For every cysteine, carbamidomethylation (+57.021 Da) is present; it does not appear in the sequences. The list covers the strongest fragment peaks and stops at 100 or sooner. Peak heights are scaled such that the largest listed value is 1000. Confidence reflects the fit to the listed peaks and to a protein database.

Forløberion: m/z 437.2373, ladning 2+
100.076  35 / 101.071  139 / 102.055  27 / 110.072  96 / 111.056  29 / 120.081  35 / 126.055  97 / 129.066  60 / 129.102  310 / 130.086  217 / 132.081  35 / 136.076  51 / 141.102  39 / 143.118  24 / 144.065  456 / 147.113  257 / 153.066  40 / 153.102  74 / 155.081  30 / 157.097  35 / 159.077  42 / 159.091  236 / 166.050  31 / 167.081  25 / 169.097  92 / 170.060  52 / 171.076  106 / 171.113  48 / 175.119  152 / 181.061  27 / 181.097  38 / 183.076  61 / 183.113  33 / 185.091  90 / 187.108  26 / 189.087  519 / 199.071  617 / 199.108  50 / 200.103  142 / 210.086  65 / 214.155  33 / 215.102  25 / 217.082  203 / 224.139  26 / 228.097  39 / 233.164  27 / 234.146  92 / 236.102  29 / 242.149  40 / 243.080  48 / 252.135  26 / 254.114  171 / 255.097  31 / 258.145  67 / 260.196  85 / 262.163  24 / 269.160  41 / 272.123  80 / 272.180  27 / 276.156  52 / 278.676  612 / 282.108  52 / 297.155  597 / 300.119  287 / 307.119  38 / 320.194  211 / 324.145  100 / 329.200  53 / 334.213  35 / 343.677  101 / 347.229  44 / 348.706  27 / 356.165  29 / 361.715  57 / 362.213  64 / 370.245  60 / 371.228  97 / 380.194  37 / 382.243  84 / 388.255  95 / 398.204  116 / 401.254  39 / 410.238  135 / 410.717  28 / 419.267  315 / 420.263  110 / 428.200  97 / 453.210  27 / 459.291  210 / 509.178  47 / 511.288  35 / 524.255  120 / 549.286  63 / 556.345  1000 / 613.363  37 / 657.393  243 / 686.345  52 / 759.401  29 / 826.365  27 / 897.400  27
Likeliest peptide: DTTPAQIK
Confidence: secure
Lower-ranked matches: none in contention
Elemental formula: C37H64N10O14
Backbone bonds with an ion: 6 of 7
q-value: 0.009
Neutral mass: 872.460 Da
Residues the ladder does not order: D1-T2
Peak identities: immonium Q = 101.071; y1-H2O = 129.102; y1-NH3 = 130.086; internal-PA-CO = 141.102; y1 = 147.113; internal-PA = 169.097; internal-TP-CO = 171.113; internal-TP-H2O = 181.097; a2 = 189.087; b2-H2O = 199.071; internal-TP = 199.108; internal-AQ = 200.103; internal-QI-CO = 214.155; b2 = 217.082; internal-QI = 242.149; y2 = 260.196; y5^2 = 278.676; internal-PAQ = 297.155; b3-H2O = 300.119; y6-H2O^2 = 320.194; y6^2 = 329.200; y3-H2O = 370.245; y3-NH3 = 371.228; y3 = 388.255; internal-TPAQ = 398.204; internal-PAQI = 410.238; y4 = 459.291; y5 = 556.345; y6 = 657.393

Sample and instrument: The peptides result from digestion with trypsin. Instrument: Q Exactive HF; fragmentation: HCD.